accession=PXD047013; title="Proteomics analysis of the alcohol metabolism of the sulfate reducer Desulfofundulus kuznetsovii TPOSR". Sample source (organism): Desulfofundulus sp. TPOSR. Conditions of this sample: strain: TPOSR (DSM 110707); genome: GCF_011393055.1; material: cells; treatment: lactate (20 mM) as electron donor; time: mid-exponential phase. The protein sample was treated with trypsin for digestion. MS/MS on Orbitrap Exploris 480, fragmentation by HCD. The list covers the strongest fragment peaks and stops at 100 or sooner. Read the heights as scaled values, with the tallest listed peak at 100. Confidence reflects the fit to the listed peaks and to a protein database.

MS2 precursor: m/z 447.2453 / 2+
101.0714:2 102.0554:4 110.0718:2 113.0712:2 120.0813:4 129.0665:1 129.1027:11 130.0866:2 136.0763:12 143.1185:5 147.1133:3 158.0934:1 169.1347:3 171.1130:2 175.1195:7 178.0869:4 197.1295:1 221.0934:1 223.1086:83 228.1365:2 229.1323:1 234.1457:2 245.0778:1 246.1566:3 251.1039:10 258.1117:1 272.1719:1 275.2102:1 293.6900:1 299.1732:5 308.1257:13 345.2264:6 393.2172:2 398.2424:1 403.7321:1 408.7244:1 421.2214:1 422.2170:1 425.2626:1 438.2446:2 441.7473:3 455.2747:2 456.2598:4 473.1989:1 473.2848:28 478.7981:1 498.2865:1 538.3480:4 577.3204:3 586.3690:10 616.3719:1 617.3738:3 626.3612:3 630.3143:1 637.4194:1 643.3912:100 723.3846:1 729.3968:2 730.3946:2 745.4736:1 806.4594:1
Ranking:
1) SYGIQVAR 90%
Theoretical neutral mass: 892.4767 Da
Precursor error: -0.7 ppm
Matched intensity: 80%
Cleavages seen: 7 of 7
Neutral mass: 892.476 Da
Order not shown by the fragments: none
Matched peaks: imm(Q) 101.07, imm(Y) 136.08, internal GI-CO 143.12, y1-NH3+ 158.09, internal GI 171.11, y1+ 175.12, internal YG 221.09, a2+ 223.11, internal QV 228.14, y2-NH3+ 229.13, y2+ 246.16, b2+ 251.10, y5++ 293.69, internal GIQ 299.17, b3+ 308.13, y3+ 345.23, internal GIQV 398.24, y7++ 403.73, prec-H2O++ 438.24, y4-H2O+ 455.27, y4-NH3+ 456.26, y4+ 473.28, y5+ 586.37, y6-NH3+ 626.36, y6+ 643.39, y7+ 806.46